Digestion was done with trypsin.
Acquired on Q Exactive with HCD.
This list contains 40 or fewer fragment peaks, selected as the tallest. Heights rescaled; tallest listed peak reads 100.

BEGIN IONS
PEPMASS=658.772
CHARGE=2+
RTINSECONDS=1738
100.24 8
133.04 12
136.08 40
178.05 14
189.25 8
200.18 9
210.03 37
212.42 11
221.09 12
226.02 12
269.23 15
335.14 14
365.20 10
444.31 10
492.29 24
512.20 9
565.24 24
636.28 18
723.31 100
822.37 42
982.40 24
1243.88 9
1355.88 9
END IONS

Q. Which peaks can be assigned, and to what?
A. 565.24 y4; 636.28 y5 +A; 723.31 y6 +S; 822.37 y7 +V; 221.09 b2 +YG; 335.14 b3 +N; 982.40 b9; 133.04 Imm-C(cam); 136.08 Imm-Y

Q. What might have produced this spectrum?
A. YGNC[Carbamidomethyl]VSAETC[Carbamidomethyl]R (99%)